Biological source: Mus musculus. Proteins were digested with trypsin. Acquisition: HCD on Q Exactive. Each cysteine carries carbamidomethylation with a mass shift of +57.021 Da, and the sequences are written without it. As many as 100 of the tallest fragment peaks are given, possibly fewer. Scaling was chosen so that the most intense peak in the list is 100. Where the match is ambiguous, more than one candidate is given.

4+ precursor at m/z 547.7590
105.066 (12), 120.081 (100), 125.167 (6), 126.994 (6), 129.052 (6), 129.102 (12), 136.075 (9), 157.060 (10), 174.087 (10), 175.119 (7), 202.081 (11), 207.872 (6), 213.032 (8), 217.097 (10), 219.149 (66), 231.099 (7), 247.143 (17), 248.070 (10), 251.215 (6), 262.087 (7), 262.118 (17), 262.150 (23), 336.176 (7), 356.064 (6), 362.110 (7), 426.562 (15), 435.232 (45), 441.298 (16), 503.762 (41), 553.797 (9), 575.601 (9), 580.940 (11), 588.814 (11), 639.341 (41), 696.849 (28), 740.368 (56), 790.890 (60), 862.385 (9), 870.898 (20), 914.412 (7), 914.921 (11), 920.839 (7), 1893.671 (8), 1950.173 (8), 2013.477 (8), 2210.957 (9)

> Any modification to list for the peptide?
Negative.

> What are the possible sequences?
VFNSCTSDTAVHPRPQESR
Posterior probability: 99%

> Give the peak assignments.
y1 = 175.119 | y2 = 262.150 | y7++ = 435.232 | y8++ = 503.762 | y8+++ = 336.176 | y10++ = 588.814 | y11++ = 639.341 | y11+++ = 426.562 | y12++ = 696.849 | y13++ = 740.368 | y14++ = 790.890 | y15++ = 870.898 | y15+++ = 580.940 | y16++ = 914.412 | b2 = 247.143 | y15-NH3++ = 862.385 | a2 = 219.149 | internal NS-CO = 174.087 | internal NS = 202.081 | internal SC = 248.070 | internal CT = 262.087 | internal FN = 262.118 | internal NSC = 362.110 | imm. F = 120.081 | y16++ isotope = 914.921

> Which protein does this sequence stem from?
Zinc finger protein 568 (Znf568, E9PYI1), residues 316 to 334.

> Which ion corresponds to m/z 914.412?
mz=914.412; ion=y16++; description=the last 16 residues (SCTSDTAVHPRPQESR), charge 2+

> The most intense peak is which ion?
The ion at m/z 120.081 is imm. F, corresponding to the immonium ion of phenylalanine.

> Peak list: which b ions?
b2.